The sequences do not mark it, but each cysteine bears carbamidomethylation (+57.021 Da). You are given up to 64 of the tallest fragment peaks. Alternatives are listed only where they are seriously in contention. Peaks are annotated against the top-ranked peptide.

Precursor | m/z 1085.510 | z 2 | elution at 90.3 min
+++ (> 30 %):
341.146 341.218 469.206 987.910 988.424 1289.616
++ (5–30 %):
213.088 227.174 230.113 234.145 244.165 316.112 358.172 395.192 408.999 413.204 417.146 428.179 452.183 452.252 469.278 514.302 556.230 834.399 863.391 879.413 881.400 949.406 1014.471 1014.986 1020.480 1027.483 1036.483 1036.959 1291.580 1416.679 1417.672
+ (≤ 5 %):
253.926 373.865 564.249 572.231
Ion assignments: 213.09 = b2, 244.17 = y2, 341.15 = internal-PDQ, 341.22 = y3, 395.19 = b4-H2O, 413.20 = b4, 428.18 = internal-SPDQ, 452.25 = y4-NH3, 469.21 = internal-PDQQ, 469.28 = y4, 834.40 = y7, 863.39 = b8-H2O, 879.41 = y15++, 881.40 = b8, 1020.48 = y8, 1289.62 = y11, 1417.67 = y12
Proposed peptide: [-17.0265]-QTLSPDQQPTAWSYDQPPK
Match probability: 99%
Could also be: none found
Modified residues: cyclisation to pyroglutamate on the N-terminus
Elemental formula: C97H140N24O33
Theoretical neutral mass: 2169.0015 Da
Share of listed intensity explained: 66%
Source protein: Phosphatidylinositol 3,4,5-trisphosphate 5-phosphatase 1 (INPP5D, Q92835)
Location: 931-949
Precursor neutral mass: 2169.005 Da

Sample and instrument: Species of origin: Homo sapiens. Sample details: material: erythroid cells differentiated from umbilical cord blood; fraction: SCX fraction 1; method: label-free, Q Exactive. Proteins were subjected to digestion with trypsin. Peptides were fragmented with HCD.